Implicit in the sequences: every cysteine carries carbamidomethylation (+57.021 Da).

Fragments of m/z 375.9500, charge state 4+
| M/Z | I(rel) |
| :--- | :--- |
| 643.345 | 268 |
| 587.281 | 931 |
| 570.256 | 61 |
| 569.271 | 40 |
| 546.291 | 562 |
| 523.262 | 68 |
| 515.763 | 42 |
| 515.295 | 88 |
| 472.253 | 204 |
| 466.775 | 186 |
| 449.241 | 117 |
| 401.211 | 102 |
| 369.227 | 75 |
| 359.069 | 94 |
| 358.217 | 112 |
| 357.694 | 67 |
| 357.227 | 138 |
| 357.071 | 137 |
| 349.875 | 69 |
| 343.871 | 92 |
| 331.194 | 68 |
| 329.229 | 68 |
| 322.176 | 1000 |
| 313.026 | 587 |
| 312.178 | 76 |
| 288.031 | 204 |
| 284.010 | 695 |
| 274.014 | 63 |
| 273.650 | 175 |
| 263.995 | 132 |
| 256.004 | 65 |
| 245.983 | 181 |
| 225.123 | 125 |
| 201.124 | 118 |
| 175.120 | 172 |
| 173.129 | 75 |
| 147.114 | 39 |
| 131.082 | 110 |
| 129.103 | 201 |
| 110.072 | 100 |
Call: RSLDDLSAPPHHR 0.90
Modified residues: none | Calculated mass: 1499.7593 Da | Share of listed intensity explained: 57% | Bond coverage: 10 of 12 | Species: Homo sapiens | Observed mass: 1499.771 Da
Peaks accounted for: 110.072 imm(H), 173.129 SL-CO internal, 175.120 y1, 201.124 SL internal, 225.123 y3(2+), 273.650 y4(2+), 312.178 y2, 322.176 y5(2+), 329.229 a3, 357.227 b3, 357.694 y6(2+), 401.211 y7(2+), 449.241 y3, 472.253 b4, 546.291 y4, 569.271 b5-H2O, 570.256 b5-NH3, 587.281 b5, 643.345 y5

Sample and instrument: Species of origin: Homo sapiens. The proteins had been digested by trypsin. The method of fragmentation was HCD.